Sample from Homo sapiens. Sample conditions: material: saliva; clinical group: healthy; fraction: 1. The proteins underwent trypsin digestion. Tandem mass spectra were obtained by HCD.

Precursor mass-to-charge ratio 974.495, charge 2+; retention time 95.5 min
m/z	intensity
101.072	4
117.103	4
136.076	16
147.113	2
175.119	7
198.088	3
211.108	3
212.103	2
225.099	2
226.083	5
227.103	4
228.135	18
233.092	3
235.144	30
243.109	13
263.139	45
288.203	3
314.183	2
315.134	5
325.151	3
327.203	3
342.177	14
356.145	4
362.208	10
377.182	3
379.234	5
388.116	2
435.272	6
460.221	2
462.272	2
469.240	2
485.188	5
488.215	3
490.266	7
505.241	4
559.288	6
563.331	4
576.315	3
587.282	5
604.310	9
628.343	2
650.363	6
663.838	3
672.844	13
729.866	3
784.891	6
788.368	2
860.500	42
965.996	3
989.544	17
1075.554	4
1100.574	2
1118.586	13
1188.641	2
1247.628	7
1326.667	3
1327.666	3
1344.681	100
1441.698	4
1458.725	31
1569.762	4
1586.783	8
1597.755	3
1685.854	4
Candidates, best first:
1. YVVQNPEQ[Deamidated]EPLSQFLR (prob. 0.99)
Theoretical neutral mass: 1946.9738 Da | Cleavages seen: 13 of 15 | Organism: Homo sapiens | Residues the ladder does not order: Y1-V2, P10-L11
Fragment matches: y11 1344.681 | b2 263.139 | y7 860.500 | y12 1458.725 | a2 235.144 | internal VQ 228.135 | y8 989.544 | Y immonium 136.076 | internal VQN 342.177 | internal QN 243.109 | y9 1118.586 | y11(2+) 672.844 | b3 362.208 | b5 604.310 | y13 1586.783 | b4 490.266 | y1 175.119 | y10 1247.628 | y5 650.363 | y3 435.272 | y13-18(2+) 784.891 | b5-17 587.282 | internal PEQ[Deamidated]E 485.188 | y13-17 1569.762 | Q immonium 101.072 | internal PE 227.103 | y4 563.331 | y12-17 1441.698 | y14 1685.854 | internal PEQ[Deamidated] 356.145 | y12(2+) 729.866 | y11-17 1327.666 | internal VVQ 327.203 | y11-18 1326.667 | y2 288.203 | y11-18(2+) 663.838 | a5 576.315 | y9-18 1100.574 | internal NP 212.103 | a4 462.272